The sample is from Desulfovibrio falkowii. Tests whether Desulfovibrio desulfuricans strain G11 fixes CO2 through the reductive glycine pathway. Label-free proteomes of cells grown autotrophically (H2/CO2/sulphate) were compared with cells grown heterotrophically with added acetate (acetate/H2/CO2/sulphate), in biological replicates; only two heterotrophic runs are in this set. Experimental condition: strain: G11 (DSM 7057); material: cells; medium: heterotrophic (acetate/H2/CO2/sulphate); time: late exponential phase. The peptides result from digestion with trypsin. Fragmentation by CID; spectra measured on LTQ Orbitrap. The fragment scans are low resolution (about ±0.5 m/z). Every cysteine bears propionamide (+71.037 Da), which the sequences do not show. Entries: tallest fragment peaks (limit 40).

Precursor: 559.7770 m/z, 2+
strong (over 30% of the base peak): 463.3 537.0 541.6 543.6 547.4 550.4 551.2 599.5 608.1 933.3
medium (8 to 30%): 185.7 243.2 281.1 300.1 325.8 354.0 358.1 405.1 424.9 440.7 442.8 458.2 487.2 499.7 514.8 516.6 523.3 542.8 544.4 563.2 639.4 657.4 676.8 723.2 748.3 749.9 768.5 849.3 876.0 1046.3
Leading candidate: NAGGAADVSASAK
Assignment confidence: 0.90
Matched intensity: 31%
Cleavages seen: 5 of 12
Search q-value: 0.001
Source protein: Methyl-accepting chemotaxis protein (Defa_15510, A0ABQ0E8F3)
Observed mass: 1117.539 Da
Residues whose order the peaks leave open: N1-A2, A6-V8, S9-K13
Peak labels: [(463.3, "y5"), (748.3, "y8"), (933.3, "y11"), (243.2, "b3"), (300.1, "b4"), (358.1, "y4-H2O"), (354.0, "b5-NH3"), (424.9, "b6-NH3"), (550.4, "precursor-H2O^2+")]